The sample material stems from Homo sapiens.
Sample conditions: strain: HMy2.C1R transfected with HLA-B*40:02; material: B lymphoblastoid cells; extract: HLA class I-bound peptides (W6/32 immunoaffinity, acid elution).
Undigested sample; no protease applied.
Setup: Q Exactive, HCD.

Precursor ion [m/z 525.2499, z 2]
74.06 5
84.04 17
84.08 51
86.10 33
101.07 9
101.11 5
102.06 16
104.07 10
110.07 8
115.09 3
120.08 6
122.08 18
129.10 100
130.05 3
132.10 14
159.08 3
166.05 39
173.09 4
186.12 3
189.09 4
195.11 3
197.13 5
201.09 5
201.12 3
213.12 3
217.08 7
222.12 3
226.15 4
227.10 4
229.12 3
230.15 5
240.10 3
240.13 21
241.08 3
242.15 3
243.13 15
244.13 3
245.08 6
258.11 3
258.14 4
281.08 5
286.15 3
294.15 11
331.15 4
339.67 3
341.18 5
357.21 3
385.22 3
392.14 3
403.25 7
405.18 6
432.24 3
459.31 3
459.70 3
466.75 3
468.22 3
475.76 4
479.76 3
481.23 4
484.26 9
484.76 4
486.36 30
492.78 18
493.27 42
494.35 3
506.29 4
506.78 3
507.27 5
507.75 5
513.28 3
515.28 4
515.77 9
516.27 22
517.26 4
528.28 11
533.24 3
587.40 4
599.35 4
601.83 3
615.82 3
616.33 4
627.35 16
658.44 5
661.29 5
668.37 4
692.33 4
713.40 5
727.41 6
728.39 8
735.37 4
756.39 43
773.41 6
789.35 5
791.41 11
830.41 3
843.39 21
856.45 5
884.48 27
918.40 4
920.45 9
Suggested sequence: KEM[Oxidation]QQQEL - 90%
Mods: oxidation on M3 | Molecular formula: C42H72N12O17S | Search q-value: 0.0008 | Species: Homo sapiens | Order taken from the database: K1-E2
Assignments:
132.10,y1
517.26,y4
258.14,b2
405.18,b3
533.24,b4
661.29,b5
331.15,b5++
789.35,b6
918.40,b7
459.70,b7++
243.13,y2-H2O
240.13,b2-H2O
341.18,b3-CH4SO
101.11,a1
230.15,a2
84.04,immonium E-H2O
84.08,immonium K-NH3
86.10,immonium L/I
101.07,immonium Q
102.06,immonium E
Likely interfering peptide: REIEVEKM[Oxidation] [z=2] - y1 166.05, b2 286.15, y2 294.15, b4 528.28, b5 627.35, b6 756.39, b7 884.48